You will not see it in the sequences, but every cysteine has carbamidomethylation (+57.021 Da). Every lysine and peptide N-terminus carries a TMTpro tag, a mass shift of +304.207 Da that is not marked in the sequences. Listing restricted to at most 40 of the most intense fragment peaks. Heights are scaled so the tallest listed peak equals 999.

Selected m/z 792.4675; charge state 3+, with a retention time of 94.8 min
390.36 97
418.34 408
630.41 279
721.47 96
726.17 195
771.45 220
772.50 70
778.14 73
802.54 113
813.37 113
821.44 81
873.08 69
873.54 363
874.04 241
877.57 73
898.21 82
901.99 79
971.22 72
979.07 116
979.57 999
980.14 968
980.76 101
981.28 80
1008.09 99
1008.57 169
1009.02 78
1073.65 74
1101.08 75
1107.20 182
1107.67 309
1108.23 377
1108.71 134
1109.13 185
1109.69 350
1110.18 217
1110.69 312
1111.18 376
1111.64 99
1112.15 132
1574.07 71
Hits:
* LPDATPTELAELVNKR [0.90]
Mods: only the fixed ones
Molecular formula: C93[13C]14H181N23[15N]4O32
Error: +3.8 ppm
Explained intensity: 30%
Bond coverage: 5 of 15
Source protein: Vitamin D-binding protein (GC, F6WR51)
Protein positions: 446-461
Taxon: Macaca mulatta
Neutral mass: 2374.381 Da
Assignments:
  390.36 a1
  418.34 b1
  630.41 b3
  721.47 y3
  802.54 b5
  873.54 y13²⁺
  979.57 y15²⁺
  1101.08 b15²⁺
  1574.07 y11

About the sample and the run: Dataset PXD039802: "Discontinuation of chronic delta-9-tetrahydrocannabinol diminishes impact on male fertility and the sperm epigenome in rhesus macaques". The sample analysed here came from Macaca mulatta. Sample conditions: run type: fraction series; material: seminal fluid; mixed conditions: pre-THC, moderate THC, heavy THC and post-discontinuation samples plus pooled reference. Enzyme used for proteolysis: trypsin. Recorded on Orbitrap Fusion. Fragment m/z values are accurate only to about 0.5.